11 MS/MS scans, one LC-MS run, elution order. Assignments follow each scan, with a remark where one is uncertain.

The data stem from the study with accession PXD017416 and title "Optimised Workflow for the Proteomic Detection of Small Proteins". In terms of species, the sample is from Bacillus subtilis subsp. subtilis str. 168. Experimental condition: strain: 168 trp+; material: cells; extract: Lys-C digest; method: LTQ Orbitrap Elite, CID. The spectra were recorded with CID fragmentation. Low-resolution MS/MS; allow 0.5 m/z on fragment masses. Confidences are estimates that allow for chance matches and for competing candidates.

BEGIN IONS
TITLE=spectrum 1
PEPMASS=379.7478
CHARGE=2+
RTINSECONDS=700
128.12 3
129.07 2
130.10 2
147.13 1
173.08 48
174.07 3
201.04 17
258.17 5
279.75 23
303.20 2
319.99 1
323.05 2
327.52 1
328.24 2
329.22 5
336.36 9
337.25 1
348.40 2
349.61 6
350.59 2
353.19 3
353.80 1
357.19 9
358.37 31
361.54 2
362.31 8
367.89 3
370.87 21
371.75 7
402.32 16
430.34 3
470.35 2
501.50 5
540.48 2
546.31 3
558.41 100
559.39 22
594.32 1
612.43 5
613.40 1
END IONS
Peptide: SIGVVRK (95%)
Source protein: Putative transition state regulator Abh (abh, P39758); Protein positions: 3-9
Assigned peaks: 147.13 = y1, 173.08 = a2, 201.04 = b2, 258.17 = b3, 279.75 = y5^2+, 303.20 = y2, 329.22 = a4, 336.36 = y6^2+, 357.19 = b4, 370.87 = p-H2O^2+, 402.32 = y3, 501.50 = y4, 558.41 = y5, 559.39 = y5 13C, 612.43 = b6, 613.40 = b6 13C

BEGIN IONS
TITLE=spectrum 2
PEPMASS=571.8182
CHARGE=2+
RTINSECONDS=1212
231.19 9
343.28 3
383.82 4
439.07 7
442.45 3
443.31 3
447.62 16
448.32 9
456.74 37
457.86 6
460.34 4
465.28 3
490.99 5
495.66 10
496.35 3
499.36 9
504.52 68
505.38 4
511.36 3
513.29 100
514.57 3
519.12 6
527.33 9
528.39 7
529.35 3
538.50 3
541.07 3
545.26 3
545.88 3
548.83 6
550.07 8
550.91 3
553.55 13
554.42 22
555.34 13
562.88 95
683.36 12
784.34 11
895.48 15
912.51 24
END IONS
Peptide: QARAQQTQLV (85%)
Source protein: 5-methyltetrahydropteroyltriglutamate--homocysteine methyltransferase (metE, P80877); Protein positions: 753-762
Assigned peaks: 231.19 = y2, 456.74 = b8^2+, 460.34 = y4, 504.52 = b9-H2O^2+, 513.29 = b9^2+, 527.33 = a5, 555.34 = b5, 562.88 = p-H2O^2+, 683.36 = b6, 784.34 = b7, 895.48 = b8-NH3, 912.51 = b8

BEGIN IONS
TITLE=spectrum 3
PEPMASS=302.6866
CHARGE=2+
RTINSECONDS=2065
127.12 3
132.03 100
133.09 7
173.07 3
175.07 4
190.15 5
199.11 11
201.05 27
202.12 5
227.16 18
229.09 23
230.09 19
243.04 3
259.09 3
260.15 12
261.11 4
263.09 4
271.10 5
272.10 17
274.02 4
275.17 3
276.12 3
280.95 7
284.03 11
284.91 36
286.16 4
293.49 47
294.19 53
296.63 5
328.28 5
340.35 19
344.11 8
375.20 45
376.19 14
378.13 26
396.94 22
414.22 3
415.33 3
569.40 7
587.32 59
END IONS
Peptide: no reliable match

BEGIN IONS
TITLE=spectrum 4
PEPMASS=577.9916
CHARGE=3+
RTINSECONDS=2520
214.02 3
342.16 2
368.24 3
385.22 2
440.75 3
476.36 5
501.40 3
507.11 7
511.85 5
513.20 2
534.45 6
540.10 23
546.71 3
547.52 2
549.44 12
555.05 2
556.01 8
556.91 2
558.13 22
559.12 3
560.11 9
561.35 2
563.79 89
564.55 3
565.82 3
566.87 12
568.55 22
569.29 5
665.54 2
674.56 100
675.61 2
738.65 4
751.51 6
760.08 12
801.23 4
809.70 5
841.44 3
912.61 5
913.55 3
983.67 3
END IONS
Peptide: no reliable match

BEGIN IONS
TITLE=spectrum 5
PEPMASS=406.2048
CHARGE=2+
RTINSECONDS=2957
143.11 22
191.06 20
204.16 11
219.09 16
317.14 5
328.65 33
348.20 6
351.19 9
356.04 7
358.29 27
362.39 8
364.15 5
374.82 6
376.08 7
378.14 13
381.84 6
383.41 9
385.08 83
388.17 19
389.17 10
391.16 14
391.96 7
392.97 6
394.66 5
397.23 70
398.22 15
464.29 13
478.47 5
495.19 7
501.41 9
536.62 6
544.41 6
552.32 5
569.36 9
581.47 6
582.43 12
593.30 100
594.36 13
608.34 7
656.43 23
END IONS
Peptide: SMEFIGK (80%)
Assigned peaks: 191.06 = a2, 204.16 = y2, 219.09 = b2, 317.14 = y3, 348.20 = b3, 397.23 = p-H2O^2+, 464.29 = y4, 495.19 = b4, 593.30 = y5, 594.36 = y5 13C, 608.34 = b5

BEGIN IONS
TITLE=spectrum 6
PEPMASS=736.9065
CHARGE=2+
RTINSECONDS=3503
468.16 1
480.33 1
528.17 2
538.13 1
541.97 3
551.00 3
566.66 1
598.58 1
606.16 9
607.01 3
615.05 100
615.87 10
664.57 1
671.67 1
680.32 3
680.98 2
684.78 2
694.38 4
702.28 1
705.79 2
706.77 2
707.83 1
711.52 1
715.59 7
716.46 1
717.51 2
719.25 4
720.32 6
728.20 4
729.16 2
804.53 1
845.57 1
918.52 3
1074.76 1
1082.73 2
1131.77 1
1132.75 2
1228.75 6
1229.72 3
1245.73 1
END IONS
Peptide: LMPGGVNSPVRAFK (90%)
Source protein: Glutamate-1-semialdehyde 2,1-aminomutase (hemL, P30949); Protein positions: 17-30
Assigned peaks: 606.16 = y12-H2O^2+, 615.05 = y12^2+, 680.32 = y13^2+, 918.52 = y8, 1228.75 = y12, 1229.72 = y12 13C

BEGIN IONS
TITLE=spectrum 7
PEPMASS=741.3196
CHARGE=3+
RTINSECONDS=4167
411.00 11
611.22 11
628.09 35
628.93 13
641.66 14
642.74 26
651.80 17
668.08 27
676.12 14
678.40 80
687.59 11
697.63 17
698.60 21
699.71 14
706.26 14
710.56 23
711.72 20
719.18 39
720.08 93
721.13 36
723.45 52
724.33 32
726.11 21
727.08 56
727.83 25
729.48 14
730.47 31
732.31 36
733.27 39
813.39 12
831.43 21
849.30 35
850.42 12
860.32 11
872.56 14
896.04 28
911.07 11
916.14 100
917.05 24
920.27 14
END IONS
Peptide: no peptide assigned

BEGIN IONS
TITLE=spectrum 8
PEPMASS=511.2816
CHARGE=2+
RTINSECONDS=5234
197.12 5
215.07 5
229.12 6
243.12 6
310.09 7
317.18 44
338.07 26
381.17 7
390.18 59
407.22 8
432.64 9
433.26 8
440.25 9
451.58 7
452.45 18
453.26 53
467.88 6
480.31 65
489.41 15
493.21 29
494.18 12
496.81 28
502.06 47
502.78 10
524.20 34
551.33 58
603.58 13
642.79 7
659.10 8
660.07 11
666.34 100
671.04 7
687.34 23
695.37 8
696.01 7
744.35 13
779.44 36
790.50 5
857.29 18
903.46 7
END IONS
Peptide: ELLDAYGLK (95%)
Source protein: Endoribonuclease YbeY (ybeY, P46347); Protein positions: 147-155
Assigned peaks: 215.07 = a2, 243.12 = b2, 317.18 = y3, 338.07 = b3-H2O, 390.18 = y7^2+, 453.26 = b4-H2O, 480.31 = y4, 502.06 = p-H2O^2+, 524.20 = b5-H2O, 551.33 = y5, 666.34 = y6, 687.34 = b6-H2O, 744.35 = b7-H2O, 779.44 = y7

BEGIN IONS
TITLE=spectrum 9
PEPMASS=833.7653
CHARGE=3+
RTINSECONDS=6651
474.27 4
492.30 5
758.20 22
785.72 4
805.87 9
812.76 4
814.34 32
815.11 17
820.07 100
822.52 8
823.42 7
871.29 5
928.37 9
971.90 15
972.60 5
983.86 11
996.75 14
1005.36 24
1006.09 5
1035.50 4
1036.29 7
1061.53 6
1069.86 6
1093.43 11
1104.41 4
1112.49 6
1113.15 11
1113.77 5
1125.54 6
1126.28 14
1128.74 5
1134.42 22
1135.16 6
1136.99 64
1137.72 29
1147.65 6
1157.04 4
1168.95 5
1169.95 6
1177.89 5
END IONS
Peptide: no confident match

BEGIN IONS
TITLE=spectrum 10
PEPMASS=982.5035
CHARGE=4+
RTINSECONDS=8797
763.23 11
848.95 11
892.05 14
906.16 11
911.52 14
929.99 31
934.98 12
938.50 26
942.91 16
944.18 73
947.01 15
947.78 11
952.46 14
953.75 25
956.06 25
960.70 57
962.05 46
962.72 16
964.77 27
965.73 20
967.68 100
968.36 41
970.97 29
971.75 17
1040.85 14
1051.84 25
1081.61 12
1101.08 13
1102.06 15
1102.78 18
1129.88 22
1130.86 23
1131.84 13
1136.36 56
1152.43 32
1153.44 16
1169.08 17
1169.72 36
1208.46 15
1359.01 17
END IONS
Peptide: no reliable match

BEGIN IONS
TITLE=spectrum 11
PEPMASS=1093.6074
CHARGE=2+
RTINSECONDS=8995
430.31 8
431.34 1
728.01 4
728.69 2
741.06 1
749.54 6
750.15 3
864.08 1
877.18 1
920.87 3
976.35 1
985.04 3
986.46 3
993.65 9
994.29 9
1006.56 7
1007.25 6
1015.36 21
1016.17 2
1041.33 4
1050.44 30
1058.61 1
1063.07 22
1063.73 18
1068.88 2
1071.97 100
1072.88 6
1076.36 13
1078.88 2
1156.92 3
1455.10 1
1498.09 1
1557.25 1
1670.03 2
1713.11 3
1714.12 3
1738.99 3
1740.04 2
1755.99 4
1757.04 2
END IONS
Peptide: unknown